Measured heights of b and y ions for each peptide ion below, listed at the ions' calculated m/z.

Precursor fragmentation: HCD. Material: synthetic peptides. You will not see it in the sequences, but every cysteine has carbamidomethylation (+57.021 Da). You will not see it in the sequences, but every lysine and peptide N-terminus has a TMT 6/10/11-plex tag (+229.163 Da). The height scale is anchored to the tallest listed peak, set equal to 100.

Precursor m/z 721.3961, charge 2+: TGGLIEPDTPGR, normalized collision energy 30
175.119 / 5 <y1>; 329.193 / 11 <y3>; 331.218 / 9 <b1>; 388.239 / 3 <b2>; 430.241 / 100 <y4>
445.261 / 4 <b3>; 558.345 / 13 <b4>; 642.321 / 30 <y6>; 671.429 / 14 <b5>; 771.363 / 4 <y7>
800.472 / 35 <b6>; 884.447 / 3 <y8>; 997.531 / 1 <y9>; 1012.551 / 47 <b8>; 1054.553 / 2 <y10>
1111.574 / 5 <y11>; 1113.599 / 7 <b9>; 1267.673 / 2 <b11>

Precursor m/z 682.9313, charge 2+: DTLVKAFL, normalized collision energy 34
345.197 / 69 <b1>; 446.245 / 24 <b2>; 508.331 / 77 <b5^2+>; 543.850 / 100 <b6^2+>; 559.329 / 37 <b3>
617.384 / 96 <b7^2+>; 658.397 / 45 <b4>; 707.465 / 38 <y4>; 806.534 / 21 <y5>; 919.618 / 12 <y6>
1020.665 / 31 <y7>

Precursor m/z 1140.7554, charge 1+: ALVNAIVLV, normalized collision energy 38
301.207 / 52 <b1>; 414.291 / 77 <b2>; 513.360 / 50 <b3>; 627.403 / 94 <b4>; 698.440 / 100 <b5>
811.524 / 49 <b6>; 910.592 / 19 <b7>; 1023.676 / 3 <b8>

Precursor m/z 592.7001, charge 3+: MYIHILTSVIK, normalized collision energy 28
376.276 / 28 <y1>; 387.712 / 100 <b4^2+>; 444.254 / 79 <b5^2+>; 489.360 / 71 <y2>; 500.796 / 53 <b6^2+>
524.274 / 1 <b2>; 551.320 / 35 <b7^2+>; 570.371 / 2 <y8^2+>; 588.428 / 23 <y3>; 594.836 / 14 <b8^2+>
637.358 / 15 <b3>; 644.370 / 9 <b9^2+>; 675.460 / 34 <y4>; 700.912 / 9 <b10^2+>; 774.417 / 15 <b4>
776.508 / 48 <y5>; 887.501 / 3 <b5>; 889.592 / 28 <y6>; 1000.585 / 1 <b6>; 1002.676 / 3 <y7>

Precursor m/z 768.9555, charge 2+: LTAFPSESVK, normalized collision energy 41
343.254 / 78 <b1>; 376.276 / 74 <y1>; 444.302 / 100 <b2>; 475.344 / 20 <y2>; 515.339 / 99 <b3>
562.376 / 33 <y3>; 662.407 / 41 <b4>; 691.419 / 10 <y4>; 759.460 / 1 <b5>; 778.451 / 11 <y5>
846.492 / 3 <b6>; 875.504 / 46 <y6>; 975.535 / 4 <b7>; 1022.572 / 8 <y7>; 1062.567 / 3 <b8>
1093.609 / 3 <y8>; 1194.657 / 4 <y9>

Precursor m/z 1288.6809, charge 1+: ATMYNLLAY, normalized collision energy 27
301.207 / 4 <b1>; 402.255 / 7 <b2>; 533.295 / 17 <b3>; 696.359 / 24 <b4>; 810.402 / 46 <b5>
923.486 / 85 <b6>; 1036.570 / 100 <b7>; 1107.607 / 74 <b8>

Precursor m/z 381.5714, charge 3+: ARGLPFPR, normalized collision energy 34
175.119 / 33 <y1>; 229.158 / 31 <b2^2+>; 257.669 / 23 <b3^2+>; 258.650 / 39 <y4^2+>; 272.172 / 42 <y2>
301.207 / 9 <b1>; 314.211 / 47 <b4^2+>; 362.737 / 39 <b5^2+>; 419.240 / 26 <y3>; 436.271 / 79 <b6^2+>
514.330 / 1 <b3>; 516.293 / 100 <y4>; 627.414 / 3 <b4>; 629.377 / 5 <y5>; 686.398 / 14 <y6>
871.535 / 2 <b6>

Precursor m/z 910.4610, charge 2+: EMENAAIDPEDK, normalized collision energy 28
359.213 / 15 <b1>; 376.276 / 35 <y1>; 490.253 / 8 <b2>; 491.303 / 9 <y2>; 619.296 / 13 <b3>
717.398 / 100 <y4>; 733.339 / 15 <b4>; 804.376 / 18 <b5>; 832.425 / 11 <y5>; 875.413 / 24 <b6>
945.509 / 5 <y6>; 988.497 / 13 <b7>; 1016.546 / 6 <y7>; 1087.583 / 4 <y8>; 1103.524 / 67 <b8>
1201.626 / 4 <y9>; 1329.619 / 2 <b10>; 1330.669 / 3 <y10>; 1444.646 / 7 <b11>; 1461.709 / 3 <y11>

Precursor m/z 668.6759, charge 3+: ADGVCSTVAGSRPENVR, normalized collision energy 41
175.119 / 97 <y1>; 274.187 / 12 <y2>; 301.207 / 21 <b1>; 307.666 / 7 <y5^2+>; 385.717 / 3 <y6^2+>
388.230 / 31 <y3>; 416.234 / 57 <b2>; 429.233 / 4 <y7^2+>; 473.256 / 65 <b3>; 493.262 / 9 <y9^2+>
517.273 / 3 <y4>; 542.797 / 8 <y10^2+>; 572.324 / 100 <b4>; 593.320 / 5 <y11^2+>; 614.326 / 82 <y5>
636.836 / 9 <y12^2+>; 695.851 / 8 <b12^2+>; 716.852 / 18 <y13^2+>; 732.355 / 23 <b5>; 794.897 / 87 <y15^2+>
808.899 / 16 <b14^2+>; 819.387 / 25 <b6>; 852.410 / 22 <y16^2+>; 865.920 / 20 <b15^2+>; 914.480 / 5 <y8>
915.454 / 14 <b16^2+>; 920.435 / 27 <b7>; 1019.503 / 5 <b8>; 1090.540 / 7 <b9>; 1185.633 / 5 <y11>

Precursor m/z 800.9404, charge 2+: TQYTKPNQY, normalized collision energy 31
310.140 / 6 <y2>; 331.218 / 36 <b1>; 424.183 / 3 <y3>; 459.276 / 35 <b2>; 521.235 / 35 <y4>
540.826 / 100 <b5^2+>; 589.353 / 5 <b6^2+>; 622.340 / 35 <b3>; 646.374 / 49 <b7^2+>; 710.403 / 83 <b8^2+>
723.387 / 36 <b4>; 878.493 / 37 <y5>; 979.541 / 32 <y6>; 1080.645 / 39 <b5>; 1142.604 / 30 <y7>
1270.663 / 26 <y8>; 1291.741 / 5 <b7>